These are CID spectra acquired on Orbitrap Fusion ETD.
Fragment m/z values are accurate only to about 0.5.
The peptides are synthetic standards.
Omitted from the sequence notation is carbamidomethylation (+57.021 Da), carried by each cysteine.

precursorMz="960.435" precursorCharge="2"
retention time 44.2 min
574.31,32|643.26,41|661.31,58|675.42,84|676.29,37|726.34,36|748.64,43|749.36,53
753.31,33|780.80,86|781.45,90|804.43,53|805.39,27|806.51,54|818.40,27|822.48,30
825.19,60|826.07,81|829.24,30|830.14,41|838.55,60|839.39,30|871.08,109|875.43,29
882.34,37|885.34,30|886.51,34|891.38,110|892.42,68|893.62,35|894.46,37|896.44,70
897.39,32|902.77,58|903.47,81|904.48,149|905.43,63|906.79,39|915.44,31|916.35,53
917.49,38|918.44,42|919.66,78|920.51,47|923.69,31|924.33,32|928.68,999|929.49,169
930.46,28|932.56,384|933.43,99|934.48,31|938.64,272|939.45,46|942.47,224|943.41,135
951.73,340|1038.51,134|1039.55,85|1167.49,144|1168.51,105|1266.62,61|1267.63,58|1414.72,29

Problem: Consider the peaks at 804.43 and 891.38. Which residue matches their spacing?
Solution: The interval measures 86.95 and matches serine (S), residue mass 87.03.

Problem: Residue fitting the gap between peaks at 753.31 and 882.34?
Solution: Delta = 129.03; match: glutamate (E) (residue mass 129.04).

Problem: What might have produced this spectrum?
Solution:
- DEDFM[+15.9949]VEFSETSLKAR (high)

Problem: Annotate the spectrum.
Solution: {"574.31": "y5", "675.42": "y6", "676.29": "y6+i", "753.31": "b6", "780.80": "y13^2", "804.43": "y7", "805.39": "y7+i", "882.34": "b7", "891.38": "y8", "892.42": "y8+i", "951.73": "precursor-H2O^2", "1038.51": "y9", "1039.55": "y9+i", "1167.49": "y10", "1168.51": "y10+i", "1266.62": "y11", "1267.63": "y11+i"}

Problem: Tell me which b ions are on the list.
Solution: b6 and b7.

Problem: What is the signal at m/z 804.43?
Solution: m/z 804.43 is y7: the last 7 residues (ETSLKAR), charge 1+.

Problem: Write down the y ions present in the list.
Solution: y5, y6, y7, y8, y9, y10, y11 and y13.